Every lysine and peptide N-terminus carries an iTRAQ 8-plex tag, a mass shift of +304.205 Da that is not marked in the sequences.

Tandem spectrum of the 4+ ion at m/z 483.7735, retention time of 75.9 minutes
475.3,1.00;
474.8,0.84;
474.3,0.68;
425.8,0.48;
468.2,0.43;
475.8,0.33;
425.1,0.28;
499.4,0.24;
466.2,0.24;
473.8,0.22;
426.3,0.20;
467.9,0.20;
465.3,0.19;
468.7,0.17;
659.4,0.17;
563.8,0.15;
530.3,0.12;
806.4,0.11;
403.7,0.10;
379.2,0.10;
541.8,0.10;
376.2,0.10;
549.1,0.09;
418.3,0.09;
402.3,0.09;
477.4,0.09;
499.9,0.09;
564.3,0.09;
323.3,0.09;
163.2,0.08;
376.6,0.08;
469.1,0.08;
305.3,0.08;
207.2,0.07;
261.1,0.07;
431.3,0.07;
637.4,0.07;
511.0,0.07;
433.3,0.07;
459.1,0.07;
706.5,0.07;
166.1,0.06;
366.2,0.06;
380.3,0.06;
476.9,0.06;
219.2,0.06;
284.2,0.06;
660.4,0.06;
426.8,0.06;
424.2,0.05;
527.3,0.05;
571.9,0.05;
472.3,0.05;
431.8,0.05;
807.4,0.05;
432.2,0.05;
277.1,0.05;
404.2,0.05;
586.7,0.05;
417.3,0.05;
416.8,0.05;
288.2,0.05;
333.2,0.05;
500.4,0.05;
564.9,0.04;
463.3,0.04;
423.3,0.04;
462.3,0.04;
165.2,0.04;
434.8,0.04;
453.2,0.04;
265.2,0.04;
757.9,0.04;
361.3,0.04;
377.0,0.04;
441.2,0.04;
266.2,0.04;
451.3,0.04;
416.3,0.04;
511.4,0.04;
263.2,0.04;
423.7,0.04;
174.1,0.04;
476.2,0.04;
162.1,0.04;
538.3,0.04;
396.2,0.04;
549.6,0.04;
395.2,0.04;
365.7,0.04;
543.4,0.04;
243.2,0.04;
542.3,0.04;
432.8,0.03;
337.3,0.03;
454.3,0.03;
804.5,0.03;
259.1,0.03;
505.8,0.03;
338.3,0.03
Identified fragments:
| m/z | ion |
|---|---|
| 288.2 | y2 |
| 402.3 | y3 |
| 530.3 | y4 |
| 659.4 | y5 |
| 806.4 | y6 |
| 403.7 | y6^2 |
| 468.2 | y7^2 |
| 541.8 | y8^2 |
| 418.3 | b1 |
| 425.8 | b2^2 |
| 499.4 | b3^2 |
| 563.8 | b4^2 |
| 660.4 | y5 13C |
| 807.4 | y6 13C |
Proposed peptides:
  IKFEM(+15.99)EQNLR	99%
PTMs: oxidation on M5 | Formula: C71[13C]14H142N22[15N]2O24S | Intensity explained: 21% | Bond coverage: 8 of 9 | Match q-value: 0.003 | Source protein: Keratin, type I cytoskeletal 9 (KRT9, P35527) | Protein's organism: Homo sapiens | Observed mass: 1931.065 Da | Stretches of unproven order: L9-R10

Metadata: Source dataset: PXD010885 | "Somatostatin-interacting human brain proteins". Sample species: Homo sapiens. Experimental condition: material: brain frontal lobe extract; clinical group: non-dementia postmortem; extract: streptavidin affinity capture eluate with biotinylated somatostatin peptide baits; mixed baits: SST28, SST14, SST14Δ7–10 control. Protein digestion was performed with trypsin. Acquisition details: instrument Orbitrap Fusion ETD, fragmentation CID. Low-resolution MS/MS; allow 0.5 m/z on fragment masses.